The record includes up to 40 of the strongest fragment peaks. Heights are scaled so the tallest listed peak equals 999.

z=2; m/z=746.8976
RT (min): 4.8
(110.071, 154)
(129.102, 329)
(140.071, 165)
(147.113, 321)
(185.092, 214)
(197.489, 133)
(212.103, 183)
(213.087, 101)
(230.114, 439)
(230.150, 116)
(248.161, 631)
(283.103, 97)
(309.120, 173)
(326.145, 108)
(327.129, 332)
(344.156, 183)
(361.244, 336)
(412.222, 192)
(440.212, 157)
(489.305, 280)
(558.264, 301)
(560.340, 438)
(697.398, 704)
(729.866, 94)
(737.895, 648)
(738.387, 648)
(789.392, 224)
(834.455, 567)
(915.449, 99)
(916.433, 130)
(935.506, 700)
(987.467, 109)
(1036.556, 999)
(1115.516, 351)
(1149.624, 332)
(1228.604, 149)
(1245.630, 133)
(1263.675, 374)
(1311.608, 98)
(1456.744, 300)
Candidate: QTNLTTHHAQLTK (prob. 99%)
Chemical formula: C63H105N21O21
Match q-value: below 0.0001
Protein match: ESCRT-II complex subunit VPS25 (SMACR_06323, A0A8S9A217)
Residues whose order the peaks leave open: Q1-T2
Annotated peaks:
* 147.11 = y1
* 248.16 = y2
* 361.24 = y3
* 489.31 = y4
* 560.34 = y5
* 697.40 = y6
* 834.46 = y7
* 935.51 = y8
* 1036.56 = y9
* 1149.62 = y10
* 1263.68 = y11
* 230.11 = b2
* 344.16 = b3
* 1245.63 = b11
* 129.10 = y1-18
* 230.15 = y2-18
* 212.10 = b2-18
* 213.09 = b2-17
* 326.15 = b3-18
* 327.13 = b3-17
* 440.21 = b4-17
* 915.45 = b8-18
* 916.43 = b8-17
* 987.47 = b9-17
* 1115.52 = b10-17
* 558.26 = b10-17^2
* 1228.60 = b11-17
* 737.90 = prec-18^2
* 738.39 = prec-17^2
* 110.07 = imm. H

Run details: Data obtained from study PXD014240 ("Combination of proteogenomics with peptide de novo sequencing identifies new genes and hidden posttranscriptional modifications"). organism=Sordaria macrospora. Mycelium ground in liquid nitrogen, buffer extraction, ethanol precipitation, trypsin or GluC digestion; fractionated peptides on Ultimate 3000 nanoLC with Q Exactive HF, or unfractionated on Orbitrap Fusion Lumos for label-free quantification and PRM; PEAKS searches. Experimental condition: strain: R19027 (wild type); genotype: wild type; genome: PRJNA391581; material: mycelium; time: 7 days; medium: BMM liquid medium; method: trypsin digestion, pH 8. Proteins were proteolysed with trypsin.